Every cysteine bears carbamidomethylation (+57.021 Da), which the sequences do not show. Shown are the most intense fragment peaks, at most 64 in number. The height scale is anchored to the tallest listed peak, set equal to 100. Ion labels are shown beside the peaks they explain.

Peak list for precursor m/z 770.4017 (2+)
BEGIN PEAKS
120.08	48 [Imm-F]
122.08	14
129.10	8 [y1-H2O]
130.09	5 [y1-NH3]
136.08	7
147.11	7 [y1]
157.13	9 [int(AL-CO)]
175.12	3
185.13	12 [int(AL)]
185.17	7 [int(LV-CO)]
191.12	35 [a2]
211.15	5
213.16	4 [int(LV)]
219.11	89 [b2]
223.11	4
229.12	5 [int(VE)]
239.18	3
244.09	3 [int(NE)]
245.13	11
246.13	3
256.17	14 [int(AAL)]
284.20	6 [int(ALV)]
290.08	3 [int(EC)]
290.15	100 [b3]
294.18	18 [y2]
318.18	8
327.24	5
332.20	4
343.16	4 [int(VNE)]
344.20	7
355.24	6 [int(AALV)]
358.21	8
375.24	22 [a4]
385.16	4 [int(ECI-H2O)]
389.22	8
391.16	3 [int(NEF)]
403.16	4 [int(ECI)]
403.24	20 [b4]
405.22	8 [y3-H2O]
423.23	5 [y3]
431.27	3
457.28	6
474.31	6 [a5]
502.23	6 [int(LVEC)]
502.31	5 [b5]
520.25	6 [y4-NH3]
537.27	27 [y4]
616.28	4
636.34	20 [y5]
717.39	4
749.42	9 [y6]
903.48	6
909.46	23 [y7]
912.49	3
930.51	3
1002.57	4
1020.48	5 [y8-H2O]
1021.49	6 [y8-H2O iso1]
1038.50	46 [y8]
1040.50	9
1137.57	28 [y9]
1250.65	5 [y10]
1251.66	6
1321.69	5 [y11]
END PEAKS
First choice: FAALVECIVNEFK, very strong
Formula: C71H110N16O20S
Calculated monoisotopic mass: 1538.7803 Da
Matched intensity: 82%
Protein match: Putative conserved secreted protein (A0A4D5RMX9)
Organism: Ixodes scapularis
Precursor neutral mass: 1538.789 Da
Order not fixed by the main ion series: F1-A2

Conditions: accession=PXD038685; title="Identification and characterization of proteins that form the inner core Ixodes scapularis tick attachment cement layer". Species listed for the study: Ixodes scapularis and Oryctolagus cuniculus. Recorded for this sample: extract: urea protein extract, trypsin digest. The proteins underwent trypsin digestion. Measured on Q Exactive HF.